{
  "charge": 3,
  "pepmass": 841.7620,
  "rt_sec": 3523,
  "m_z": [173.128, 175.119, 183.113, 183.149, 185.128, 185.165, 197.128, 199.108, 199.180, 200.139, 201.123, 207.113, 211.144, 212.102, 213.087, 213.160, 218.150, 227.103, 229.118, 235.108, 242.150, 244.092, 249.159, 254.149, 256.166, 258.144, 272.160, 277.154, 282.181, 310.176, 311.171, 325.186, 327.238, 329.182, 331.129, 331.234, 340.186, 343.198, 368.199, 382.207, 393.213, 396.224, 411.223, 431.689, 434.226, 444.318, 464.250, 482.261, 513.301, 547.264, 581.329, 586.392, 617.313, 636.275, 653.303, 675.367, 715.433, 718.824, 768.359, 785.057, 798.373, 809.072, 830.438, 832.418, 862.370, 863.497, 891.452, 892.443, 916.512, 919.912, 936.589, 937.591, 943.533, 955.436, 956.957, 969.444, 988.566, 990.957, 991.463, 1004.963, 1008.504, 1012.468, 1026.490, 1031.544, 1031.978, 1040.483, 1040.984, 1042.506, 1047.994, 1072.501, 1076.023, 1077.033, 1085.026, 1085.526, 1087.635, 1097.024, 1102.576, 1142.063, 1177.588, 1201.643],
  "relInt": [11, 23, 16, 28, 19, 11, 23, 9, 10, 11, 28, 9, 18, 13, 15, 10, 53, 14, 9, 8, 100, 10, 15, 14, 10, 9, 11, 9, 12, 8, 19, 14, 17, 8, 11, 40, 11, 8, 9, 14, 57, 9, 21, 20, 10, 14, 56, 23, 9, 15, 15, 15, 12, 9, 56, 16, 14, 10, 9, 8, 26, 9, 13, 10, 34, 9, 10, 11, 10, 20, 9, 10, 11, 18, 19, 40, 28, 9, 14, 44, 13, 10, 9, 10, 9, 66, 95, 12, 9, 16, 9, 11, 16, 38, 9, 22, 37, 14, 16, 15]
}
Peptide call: VAALSAVETVNPDMVSSVEAAILAK + a calcium ion in place of two protons (+37.947 Da) (site open) (40%)
Ions assigned: 200.139 [y_2-H2O], 201.123 [y_2-NH3], 218.150 [y_2], 242.150 [b_3], 331.234 [y_3], 444.318 [y_4], 513.301 [b_6], 586.392 [y_6], 715.433 [y_7], 785.057 [y_23+++], 988.566 [y_10], 1076.023 [y_21-H2O++], 1085.026 [y_21++], 1085.526 [y_21++ M+1], 1087.635 [y_11], 1201.643 [y_12-NH3]

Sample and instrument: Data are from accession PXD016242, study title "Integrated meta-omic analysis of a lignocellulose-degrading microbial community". Experimental condition: organism: SEM1b microbial consortium (Ruminiclostridium thermocellum, Coprothermobacter proteolyticus, Methanothermobacter thermautotrophicus and others); material: cells from culture; medium: spruce cellulose medium; time: 13 h. Protease: trypsin. How were the spectra acquired? On Q Exactive, using HCD.